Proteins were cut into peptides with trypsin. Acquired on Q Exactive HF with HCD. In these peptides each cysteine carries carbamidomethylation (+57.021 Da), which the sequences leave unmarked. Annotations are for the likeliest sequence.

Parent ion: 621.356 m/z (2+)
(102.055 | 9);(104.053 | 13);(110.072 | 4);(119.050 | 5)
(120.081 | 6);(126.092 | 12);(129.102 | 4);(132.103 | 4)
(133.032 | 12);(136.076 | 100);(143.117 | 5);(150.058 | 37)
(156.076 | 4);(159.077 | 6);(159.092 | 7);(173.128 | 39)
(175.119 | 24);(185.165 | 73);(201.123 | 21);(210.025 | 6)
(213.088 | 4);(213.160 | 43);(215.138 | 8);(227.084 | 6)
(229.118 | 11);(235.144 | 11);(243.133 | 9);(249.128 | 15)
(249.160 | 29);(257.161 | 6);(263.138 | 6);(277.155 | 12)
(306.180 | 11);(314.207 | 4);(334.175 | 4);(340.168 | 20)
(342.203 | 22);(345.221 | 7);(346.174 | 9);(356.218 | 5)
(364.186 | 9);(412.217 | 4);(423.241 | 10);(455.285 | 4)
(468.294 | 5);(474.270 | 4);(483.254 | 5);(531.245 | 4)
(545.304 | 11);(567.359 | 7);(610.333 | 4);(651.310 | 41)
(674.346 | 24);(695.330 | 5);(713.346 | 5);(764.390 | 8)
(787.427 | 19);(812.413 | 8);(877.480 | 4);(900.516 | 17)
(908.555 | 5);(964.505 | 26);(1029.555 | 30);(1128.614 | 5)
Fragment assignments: Imm-E at 102.055, y1 at 175.119, a2 at 185.165, b2 at 213.160, a3 at 314.207, b3 at 342.203, y3 at 345.221, internal-ELL at 356.218, b4 at 455.285, y4 at 474.270, y5 at 545.304, y6 at 674.346, y7 at 787.427, y8 at 900.516, y9 at 1029.555, y10 at 1128.614
Potential peptides:
* LVELLEAEGLR, 99%
Elemental formula: C55H96N14O18
Theoretical neutral mass: 1240.7027 Da
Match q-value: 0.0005
Observed mass: 1240.697 Da
Residues the ladder does not order: G9-L10